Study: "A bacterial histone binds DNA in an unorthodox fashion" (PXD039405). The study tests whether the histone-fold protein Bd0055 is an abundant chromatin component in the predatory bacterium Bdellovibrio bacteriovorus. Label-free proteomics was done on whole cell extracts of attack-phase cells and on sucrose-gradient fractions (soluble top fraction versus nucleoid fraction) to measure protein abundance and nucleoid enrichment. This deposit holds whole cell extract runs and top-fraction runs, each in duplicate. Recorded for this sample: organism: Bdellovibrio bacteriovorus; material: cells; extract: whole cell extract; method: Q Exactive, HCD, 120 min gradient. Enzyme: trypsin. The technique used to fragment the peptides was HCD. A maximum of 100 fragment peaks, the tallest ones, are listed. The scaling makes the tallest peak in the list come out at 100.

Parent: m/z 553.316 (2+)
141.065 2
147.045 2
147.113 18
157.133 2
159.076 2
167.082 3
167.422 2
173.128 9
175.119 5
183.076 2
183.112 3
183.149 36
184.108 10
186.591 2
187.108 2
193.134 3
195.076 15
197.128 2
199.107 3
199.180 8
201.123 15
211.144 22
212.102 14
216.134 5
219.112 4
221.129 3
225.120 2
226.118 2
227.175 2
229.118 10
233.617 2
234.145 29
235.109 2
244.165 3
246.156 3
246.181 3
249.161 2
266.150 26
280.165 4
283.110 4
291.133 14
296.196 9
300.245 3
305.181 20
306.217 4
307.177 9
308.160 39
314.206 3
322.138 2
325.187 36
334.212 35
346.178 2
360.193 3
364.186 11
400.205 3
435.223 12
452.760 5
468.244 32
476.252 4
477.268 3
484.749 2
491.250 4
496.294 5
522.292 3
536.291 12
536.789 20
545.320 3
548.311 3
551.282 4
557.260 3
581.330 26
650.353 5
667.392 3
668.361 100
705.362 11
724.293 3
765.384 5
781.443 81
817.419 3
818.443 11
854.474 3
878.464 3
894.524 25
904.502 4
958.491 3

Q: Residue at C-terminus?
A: Lysine (K)

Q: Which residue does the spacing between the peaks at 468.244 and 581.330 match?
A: The difference is 113.086, which corresponds to leucine or isoleucine (L/I), residue mass 113.084.

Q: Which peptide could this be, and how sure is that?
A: NPIISLYASK (firm, 99%)

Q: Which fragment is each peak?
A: {"y1": 147.113, "y2": 234.145, "y3": 305.181, "y4": 468.244, "y5": 581.330, "y6": 668.361, "y7": 781.443, "y8": 894.524, "y9^2": 496.294, "b2": 212.102, "b3": 325.187, "y2-H2O": 216.134, "y6-H2O": 650.353, "b2-NH3": 195.076, "b3-H2O": 307.177, "b3-NH3": 308.160, "b8-H2O": 854.474, "a2": 184.108, "AS-H2O internal": 141.065, "AS internal": 159.076, "IS-CO internal": 173.128, "IS-H2O internal": 183.112, "PI-CO internal": 183.149, "II-CO internal": 199.180, "IS internal": 201.123, "PI internal": 211.144, "II internal": 227.175, "YA internal": 235.109, "IIS-H2O internal": 296.196, "IIS internal": 314.206, "YAS internal": 322.138, "SLY-H2O internal": 346.178, "SLY internal": 364.186, "SLYA internal": 435.223, "ISLY internal": 477.268}

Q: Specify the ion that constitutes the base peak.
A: m/z 668.361 represents y6, namely the last 6 residues (SLYASK), charge 1+.

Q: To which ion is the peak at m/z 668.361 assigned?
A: m/z 668.361 is y6: the last 6 residues (SLYASK), charge 1+.

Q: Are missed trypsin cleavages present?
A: No missed sites.

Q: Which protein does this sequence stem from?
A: Pilus assembly protein (AZI86_07280, A0A150WQY1, Bdellovibrio bacteriovorus), residues 465 to 474 (other genes whose proteins hold it: 4).